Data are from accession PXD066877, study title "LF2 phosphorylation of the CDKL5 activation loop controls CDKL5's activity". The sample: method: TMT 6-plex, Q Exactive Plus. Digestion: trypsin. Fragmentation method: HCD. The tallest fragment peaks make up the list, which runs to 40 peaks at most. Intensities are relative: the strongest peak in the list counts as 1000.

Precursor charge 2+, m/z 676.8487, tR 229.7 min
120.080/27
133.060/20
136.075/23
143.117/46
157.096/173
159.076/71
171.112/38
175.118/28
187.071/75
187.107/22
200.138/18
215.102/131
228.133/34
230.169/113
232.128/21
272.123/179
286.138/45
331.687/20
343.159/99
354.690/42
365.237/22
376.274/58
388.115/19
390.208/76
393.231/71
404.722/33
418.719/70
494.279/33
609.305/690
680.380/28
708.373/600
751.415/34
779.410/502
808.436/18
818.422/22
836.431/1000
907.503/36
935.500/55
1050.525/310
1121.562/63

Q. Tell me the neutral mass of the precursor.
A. With 1.00728 as the proton mass, (m/z − 1.00728) × 2 = 1351.683 Da.

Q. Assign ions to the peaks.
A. 133.060 [y1], 232.128 [y2], 393.231 [b1], 494.279 [b2], 609.305 [b3], 708.373 [b4], 779.410 [b5], 836.431 [b6], 935.500 [b7], 1050.525 [b8], 1121.562 [b9], 215.102 [y2-NH3], 286.138 [y3-NH3], 818.422 [b6-H2O], 365.237 [a1], 680.380 [a4], 751.415 [a5], 808.436 [a6], 907.503 [a7], 143.117 [int(VA-CO)], 157.096 [int(GV)], 159.076 [int(DA-CO)], 171.112 [int(VA)], 187.071 [int(DA)], 228.133 [int(VAG)], 272.123 [int(GVD)], 343.159 [int(DVAG)], 136.075 [Imm-Y], 230.169 [cleaved tag]

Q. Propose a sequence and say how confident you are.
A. [TMT6plex]-YTDVAGVDAVN (confident, 99%)